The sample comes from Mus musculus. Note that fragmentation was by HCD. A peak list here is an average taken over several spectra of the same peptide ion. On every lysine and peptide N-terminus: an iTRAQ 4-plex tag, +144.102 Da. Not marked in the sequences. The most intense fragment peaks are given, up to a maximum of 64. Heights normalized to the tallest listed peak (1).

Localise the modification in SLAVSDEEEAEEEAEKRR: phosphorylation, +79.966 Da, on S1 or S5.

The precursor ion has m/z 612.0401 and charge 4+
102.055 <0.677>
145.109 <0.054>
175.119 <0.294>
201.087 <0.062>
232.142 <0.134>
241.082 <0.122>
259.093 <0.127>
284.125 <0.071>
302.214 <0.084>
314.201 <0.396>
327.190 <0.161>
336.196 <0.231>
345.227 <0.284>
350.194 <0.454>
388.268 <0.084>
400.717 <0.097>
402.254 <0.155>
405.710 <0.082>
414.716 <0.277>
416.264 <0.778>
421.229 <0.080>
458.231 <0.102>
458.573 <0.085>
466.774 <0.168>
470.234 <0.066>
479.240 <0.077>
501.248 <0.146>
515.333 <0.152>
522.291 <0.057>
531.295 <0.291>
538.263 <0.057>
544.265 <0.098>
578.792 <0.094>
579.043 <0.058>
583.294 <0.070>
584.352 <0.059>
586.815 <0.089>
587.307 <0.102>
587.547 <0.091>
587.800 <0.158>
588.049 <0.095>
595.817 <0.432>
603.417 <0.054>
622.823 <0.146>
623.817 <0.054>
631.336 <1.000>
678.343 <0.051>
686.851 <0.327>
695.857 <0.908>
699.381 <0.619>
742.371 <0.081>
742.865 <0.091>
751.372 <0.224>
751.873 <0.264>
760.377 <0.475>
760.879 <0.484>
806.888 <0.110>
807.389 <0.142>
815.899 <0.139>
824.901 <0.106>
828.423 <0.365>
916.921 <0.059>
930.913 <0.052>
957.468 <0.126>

The modified site is S5, giving SLAVS[Phospho]DEEEAEEEAEKRR. For b2 at 345.227, b3 at 416.264 and b4 at 515.333, S5 gives a match and placement on S1 gives none.

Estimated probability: 0.99
Explained peaks: y1 (175.119); y3 (603.417); y3^2 (302.214); y5^2 (402.254); y6^2 (466.774); y7^2 (531.295); y8^2 (595.817); y9^2 (631.336); y9^3 (421.229); y10^2 (695.857); y11^2 (760.377); y12^2 (824.901); b1 (232.142); b2 (345.227); b3 (416.264); b4 (515.333); y7-18^2 (522.291); y8-18^2 (586.815); y8-17^2 (587.307); y9-17^2 (622.823); y10-18^2 (686.851); y11-18^2 (751.372); y11-17^2 (751.873); y12-18^2 (815.899); y14-98^2 (916.921); b5-98 (584.352); b6-98 (699.381); b7-98 (828.423); b8-98 (957.468); a3 (388.268); prec-98^4 (587.547); int(EA) (201.087); int(EE-18) (241.082); int(EE) (259.093); E immonium (102.055); cleaved tag (145.109); prec-98^4+i (587.800); prec-98^4+2i (588.049); y11^2+i (760.879)